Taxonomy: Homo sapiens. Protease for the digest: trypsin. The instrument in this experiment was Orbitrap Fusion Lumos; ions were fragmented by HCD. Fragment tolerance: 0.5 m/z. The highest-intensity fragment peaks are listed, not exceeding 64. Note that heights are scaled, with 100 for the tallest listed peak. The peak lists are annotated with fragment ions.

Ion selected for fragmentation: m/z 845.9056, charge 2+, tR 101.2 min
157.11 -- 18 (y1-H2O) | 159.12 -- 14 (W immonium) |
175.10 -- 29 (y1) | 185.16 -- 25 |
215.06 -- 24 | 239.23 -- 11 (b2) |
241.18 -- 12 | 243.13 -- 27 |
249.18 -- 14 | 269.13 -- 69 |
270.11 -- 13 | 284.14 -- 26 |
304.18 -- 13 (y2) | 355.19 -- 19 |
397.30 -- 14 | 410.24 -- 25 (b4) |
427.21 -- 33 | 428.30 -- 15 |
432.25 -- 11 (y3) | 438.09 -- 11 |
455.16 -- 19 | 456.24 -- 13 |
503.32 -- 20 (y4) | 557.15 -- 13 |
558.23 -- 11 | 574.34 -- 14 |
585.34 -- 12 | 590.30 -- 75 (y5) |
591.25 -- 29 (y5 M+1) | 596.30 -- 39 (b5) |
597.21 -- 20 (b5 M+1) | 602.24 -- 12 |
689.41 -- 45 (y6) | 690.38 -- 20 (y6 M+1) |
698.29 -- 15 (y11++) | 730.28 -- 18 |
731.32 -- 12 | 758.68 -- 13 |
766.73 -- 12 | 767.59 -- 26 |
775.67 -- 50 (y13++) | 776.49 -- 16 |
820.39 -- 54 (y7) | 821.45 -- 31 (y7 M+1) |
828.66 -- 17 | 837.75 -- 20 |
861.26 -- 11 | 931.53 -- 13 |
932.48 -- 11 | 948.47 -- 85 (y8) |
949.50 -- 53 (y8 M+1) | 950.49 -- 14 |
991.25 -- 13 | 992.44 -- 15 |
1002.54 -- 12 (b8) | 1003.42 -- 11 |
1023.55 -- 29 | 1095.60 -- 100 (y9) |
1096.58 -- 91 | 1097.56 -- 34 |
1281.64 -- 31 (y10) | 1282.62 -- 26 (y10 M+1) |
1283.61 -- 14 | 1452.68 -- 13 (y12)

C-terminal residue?
The residue is arginine (R).

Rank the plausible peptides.
#1 [Formyl]-IPGNWFQMVSAQER, high

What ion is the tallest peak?
The annotation at m/z 1095.60 is y9, which stands for the last 9 residues (FQMVSAQER), charge 1+.

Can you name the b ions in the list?
b2, b4, b5 and b8.

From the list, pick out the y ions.
y1, y2, y3, y4, y5, y6, y7, y8, y9, y10, y11, y12 and y13.

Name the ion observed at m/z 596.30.
The identity of the m/z 596.30 peak is b5: the first 5 residues (IPGNW), charge 1+.